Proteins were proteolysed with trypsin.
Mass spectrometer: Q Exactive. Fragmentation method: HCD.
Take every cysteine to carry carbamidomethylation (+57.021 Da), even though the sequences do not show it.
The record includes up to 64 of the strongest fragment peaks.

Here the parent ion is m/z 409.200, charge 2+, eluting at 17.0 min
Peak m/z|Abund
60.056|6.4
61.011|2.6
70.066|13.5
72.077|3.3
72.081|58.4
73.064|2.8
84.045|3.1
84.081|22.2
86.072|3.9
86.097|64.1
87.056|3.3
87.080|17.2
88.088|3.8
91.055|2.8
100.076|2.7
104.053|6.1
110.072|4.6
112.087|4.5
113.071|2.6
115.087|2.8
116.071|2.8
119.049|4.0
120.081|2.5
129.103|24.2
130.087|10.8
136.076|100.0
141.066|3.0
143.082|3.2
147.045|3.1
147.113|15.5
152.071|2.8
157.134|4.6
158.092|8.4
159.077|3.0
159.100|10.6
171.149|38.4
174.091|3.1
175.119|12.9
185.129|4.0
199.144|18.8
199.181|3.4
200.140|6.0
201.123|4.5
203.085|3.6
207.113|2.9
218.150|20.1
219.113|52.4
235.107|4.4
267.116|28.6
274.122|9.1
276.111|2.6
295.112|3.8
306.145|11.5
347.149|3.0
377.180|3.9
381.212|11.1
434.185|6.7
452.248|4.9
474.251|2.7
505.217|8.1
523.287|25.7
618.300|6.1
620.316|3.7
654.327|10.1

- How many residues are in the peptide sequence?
  7 residues.

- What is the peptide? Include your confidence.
  YMAAYAK - very high, 99%

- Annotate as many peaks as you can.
  136.08 -> imm. Y; 267.12 -> a2; 523.29 -> y5; 129.10 -> y1-18; 84.08 -> imm. K-17; 218.15 -> y2; 147.11 -> y1; 306.15 -> internal-AAY; 381.21 -> y3; 130.09 -> y1-17; 654.33 -> y6; 274.12 -> internal-MAA; 104.05 -> imm. M; 200.14 -> y2-18; 452.25 -> y4; 201.12 -> y2-17; 377.18 -> internal-AAYA; 295.11 -> b2

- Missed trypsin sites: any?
  No, none.

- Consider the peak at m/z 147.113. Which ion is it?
  m/z 147.113: y1, the last residue (K), charge 1+.

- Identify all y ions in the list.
  y1, y2, y3, y4, y5 and y6.

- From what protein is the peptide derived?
  Oxidoreductase, NAD-binding domain protein (ANACAC_02141, B0MFP2, Anaerostipes caccae), residues 282 to 288.